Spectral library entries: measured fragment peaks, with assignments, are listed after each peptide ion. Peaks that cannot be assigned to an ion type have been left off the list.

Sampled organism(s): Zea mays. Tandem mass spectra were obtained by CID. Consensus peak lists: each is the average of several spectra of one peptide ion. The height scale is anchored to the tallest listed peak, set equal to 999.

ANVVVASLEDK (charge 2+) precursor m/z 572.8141
285.150  190 [b3]
373.166  61 [y3-H2O]
384.217  104 [b4]
391.175  78 [y3]
504.260  87 [y4]
591.290  278 [y5]
662.326  581 [y6]
743.381  48 [y7-H2O]
761.393  999 [y7]
860.460  750 [y8]
959.527  226 [y9]
Posterior probability: 99%

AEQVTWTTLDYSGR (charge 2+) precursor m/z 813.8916
319.166  85 [y3]
329.139  599 [b3]
400.213  115 [a4]
428.207  365 [b4]
482.228  191 [y4]
501.259  77 [a5]
511.243  203 [b5-H2O]
529.253  407 [b5]
597.253  358 [y5]
687.335  84 [a6]
697.320  353 [b6-H2O]
704.836  137 [y12-H2O++]
710.337  276 [y6]
713.842  191 [y12++]
715.330  195 [b6]
798.367  84 [b7-H2O]
804.873  182 [parent-H2O++]
811.383  560 [y7]
816.380  239 [b7]
899.413  71 [b8-H2O]
912.429  999 [y8]
1012.497  45 [b9-H2O]
1098.507  625 [y9]
1199.553  654 [y10]
1298.622  159 [y11]
Posterior probability: 99%